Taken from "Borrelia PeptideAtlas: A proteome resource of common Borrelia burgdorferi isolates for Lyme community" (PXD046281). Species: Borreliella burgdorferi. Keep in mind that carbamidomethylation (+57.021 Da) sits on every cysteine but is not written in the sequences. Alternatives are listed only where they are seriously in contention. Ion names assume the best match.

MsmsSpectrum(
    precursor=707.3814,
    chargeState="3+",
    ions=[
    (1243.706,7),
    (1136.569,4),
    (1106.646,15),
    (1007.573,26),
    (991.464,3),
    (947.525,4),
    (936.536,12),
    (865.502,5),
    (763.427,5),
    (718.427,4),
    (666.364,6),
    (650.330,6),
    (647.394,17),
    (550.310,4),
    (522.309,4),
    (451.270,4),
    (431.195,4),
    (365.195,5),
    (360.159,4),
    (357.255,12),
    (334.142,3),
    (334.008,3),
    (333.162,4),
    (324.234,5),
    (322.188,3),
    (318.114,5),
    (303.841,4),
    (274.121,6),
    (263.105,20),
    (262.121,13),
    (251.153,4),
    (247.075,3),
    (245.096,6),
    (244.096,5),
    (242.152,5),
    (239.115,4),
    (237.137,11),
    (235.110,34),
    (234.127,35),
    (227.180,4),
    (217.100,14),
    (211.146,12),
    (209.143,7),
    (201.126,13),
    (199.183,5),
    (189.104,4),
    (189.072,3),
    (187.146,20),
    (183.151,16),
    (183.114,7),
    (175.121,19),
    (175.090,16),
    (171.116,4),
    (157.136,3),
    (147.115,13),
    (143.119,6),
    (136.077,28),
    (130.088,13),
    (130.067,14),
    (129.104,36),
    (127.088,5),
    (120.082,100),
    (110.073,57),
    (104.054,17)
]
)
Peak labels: 104.054 [imm M], 110.073 [imm H], 120.082 [imm F], 136.077 [imm Y], 143.119 [internal VA-CO], 171.116 [internal VA], 175.121 [y1], 209.143 [internal HV-CO], 234.127 [a2], 237.137 [internal HV], 242.152 [internal VAA], 245.096 [b2-NH3], 247.075 [internal MD], 251.153 [internal LH], 262.121 [b2], 318.114 [internal AMD], 322.188 [internal ALH], 333.162 [b3], 360.159 [internal MDL], 431.195 [internal AMDL], 451.270 [y3], 647.394 [y5], 718.427 [y6], 865.502 [y7], 936.536 [y8], 1007.573 [y9], 1106.646 [y10], 1243.706 [y11]
Putative IDs: {"NFAMDLALHVAAFAPVYLR at M+1": "highly likely"}
Molecular formula: C100H151N25O24S
Monoisotopic mass: 2118.1085 Da
Explained intensity: 56%
Precursor neutral mass: 2119.122 Da (M+1 peak)
Order not fixed by the main ion series: N1-F2, M4-L8, P15-V16, Y17-L18